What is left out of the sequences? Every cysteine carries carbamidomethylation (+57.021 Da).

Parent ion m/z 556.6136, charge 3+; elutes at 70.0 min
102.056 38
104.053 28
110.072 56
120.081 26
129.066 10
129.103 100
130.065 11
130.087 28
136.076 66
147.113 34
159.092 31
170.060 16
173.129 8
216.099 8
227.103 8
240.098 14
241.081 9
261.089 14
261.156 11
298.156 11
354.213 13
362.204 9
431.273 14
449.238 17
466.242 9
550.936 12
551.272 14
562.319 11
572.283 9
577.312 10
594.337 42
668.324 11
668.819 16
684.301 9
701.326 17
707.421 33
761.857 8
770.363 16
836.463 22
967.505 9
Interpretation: KWQEEMELYRQK
Confidence: 0.99
Modified residues: none | Chemical formula: C74H114N20O22S | Mass error: +3.1 ppm | Explained intensity: 73% | Bonds covered: 8 of 11 | Precursor neutral mass: 1666.819 Da | Residues whose order the peaks leave open: W2-E4, R10-Q11
Matched peaks:
102.056 38 Imm-E
104.053 28 Imm-M
110.072 56 n/a
120.081 26 n/a
129.066 10 n/a
129.103 100 y1-H2O
130.065 11 n/a
130.087 28 y1-NH3
136.076 66 Imm-Y
147.113 34 y1
159.092 31 Imm-W
170.060 16 n/a
173.129 8 n/a
216.099 8 n/a
227.103 8 n/a
240.098 14 n/a
241.081 9 n/a
261.089 14 int(EM)
261.156 11 n/a
298.156 11 b2-NH3
354.213 13 y5 2+
362.204 9 n/a
431.273 14 y3
449.238 17 n/a
466.242 9 n/a
550.936 12 p-NH3 3+
551.272 14 p-NH3 3+ isotope
562.319 11 n/a
572.283 9 b4
577.312 10 y4-NH3
594.337 42 y4
668.324 11 y10-H2O 2+
668.819 16 y10-NH3 2+
684.301 9 b5-NH3
701.326 17 b5
707.421 33 y5
761.857 8 y11-NH3 2+
770.363 16 y11 2+
836.463 22 y6
967.505 9 y7

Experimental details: The sample originates from Homo sapiens. The sample: method: Q Exactive, LC-MS/MS. The digesting enzyme was trypsin. The peptide ions were fragmented by HCD.